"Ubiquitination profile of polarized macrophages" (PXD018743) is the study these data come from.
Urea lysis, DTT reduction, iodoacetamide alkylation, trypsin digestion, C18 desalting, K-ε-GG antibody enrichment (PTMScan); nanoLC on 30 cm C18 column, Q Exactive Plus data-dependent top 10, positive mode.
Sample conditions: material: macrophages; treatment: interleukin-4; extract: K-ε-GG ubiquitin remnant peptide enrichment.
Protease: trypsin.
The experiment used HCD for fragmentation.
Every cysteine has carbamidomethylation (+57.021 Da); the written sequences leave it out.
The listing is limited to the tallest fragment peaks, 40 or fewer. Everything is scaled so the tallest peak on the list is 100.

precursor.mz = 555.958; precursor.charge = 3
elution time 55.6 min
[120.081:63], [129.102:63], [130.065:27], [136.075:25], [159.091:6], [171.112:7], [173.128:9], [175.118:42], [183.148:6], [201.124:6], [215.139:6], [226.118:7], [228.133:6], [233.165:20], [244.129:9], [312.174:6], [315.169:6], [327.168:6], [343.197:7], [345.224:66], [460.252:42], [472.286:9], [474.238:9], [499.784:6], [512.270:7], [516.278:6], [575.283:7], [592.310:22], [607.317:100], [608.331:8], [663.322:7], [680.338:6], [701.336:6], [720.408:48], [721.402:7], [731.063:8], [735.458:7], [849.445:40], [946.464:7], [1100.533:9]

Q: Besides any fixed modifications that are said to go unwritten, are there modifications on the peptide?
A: Yes, this peptide has a diglycine remnant of ubiquitin on K6.

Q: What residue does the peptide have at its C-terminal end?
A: Residue: arginine (R).

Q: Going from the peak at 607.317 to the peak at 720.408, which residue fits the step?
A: The gap equals 113.091 and corresponds to leucine or isoleucine (L/I), which has a residue mass of 113.084.

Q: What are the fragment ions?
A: 175.118 (y1); 345.224 (y3); 460.252 (y4); 607.317 (y5); 720.408 (y6); 849.445 (y7); 244.129 (b2); 343.197 (b3); 474.238 (b4); 575.283 (b5); 946.464 (b7); 226.118 (b2-H2O); 171.112 (internal GL); 120.081 (immonium F)

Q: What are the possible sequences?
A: {"KDVMTK[GG]ELFDGLR": "confident, 99%"}

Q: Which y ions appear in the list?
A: y1, y3, y4, y5, y6 and y7.

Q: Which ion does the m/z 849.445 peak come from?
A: m/z 849.445, ion y7, the last 7 residues (ELFDGLR), charge 1+.

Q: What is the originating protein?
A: E3 ubiquitin-protein ligase RNF213 (Rnf213, E9Q555), residues 2304 to 2316.

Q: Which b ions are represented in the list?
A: b2, b3, b4, b5 and b7.